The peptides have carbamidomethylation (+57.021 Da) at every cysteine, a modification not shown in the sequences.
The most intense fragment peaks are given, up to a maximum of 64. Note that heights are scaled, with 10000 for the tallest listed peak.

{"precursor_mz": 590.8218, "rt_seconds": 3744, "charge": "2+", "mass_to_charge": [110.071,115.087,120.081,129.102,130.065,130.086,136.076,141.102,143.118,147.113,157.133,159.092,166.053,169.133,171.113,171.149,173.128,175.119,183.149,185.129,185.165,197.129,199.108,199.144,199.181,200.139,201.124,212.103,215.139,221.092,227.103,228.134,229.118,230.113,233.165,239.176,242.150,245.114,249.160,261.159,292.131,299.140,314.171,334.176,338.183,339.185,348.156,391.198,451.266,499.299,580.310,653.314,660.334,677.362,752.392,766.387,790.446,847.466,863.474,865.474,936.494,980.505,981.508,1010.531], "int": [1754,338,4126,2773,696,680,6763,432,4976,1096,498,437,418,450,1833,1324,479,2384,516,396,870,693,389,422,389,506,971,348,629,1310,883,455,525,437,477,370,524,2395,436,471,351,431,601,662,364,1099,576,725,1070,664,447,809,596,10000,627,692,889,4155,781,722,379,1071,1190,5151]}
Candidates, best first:
- AVYGLPELYR (firm, 99%)
Modifications: none
Formula: C56H85N13O15
Mass error: +0.2 ppm
Matched intensity: 55%
Backbone bonds with an ion: 8 of 9
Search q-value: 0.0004
Protein: N-acetyl-gamma-glutamyl-phosphate reductase (argC, A0A857DG37)
Organism: Dehalobacter restrictus
Annotation:
677.362 y5+
136.076 immonium Y
1010.531 y8+
143.118 a2+
847.466 y7+
175.119 y1+
171.113 b2+
221.092 YG internal
339.185 y5++
451.266 y3+
790.446 y6+
227.103 PE internal
391.198 b4+
334.176 b3+
660.334 y5-NH3+
580.310 y4+
199.108 PE-CO internal
338.183 y2+
Probable second peptide in the scan: VVDLVEYVSR, charge 2, m/z 589.83; its peaks: b2+ 199.144, b3+ 314.171, y6+ 752.392, y7+ 865.474, y8+ 980.505

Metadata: Digestion was done with trypsin. Acquired on Orbitrap Exploris 480 with HCD.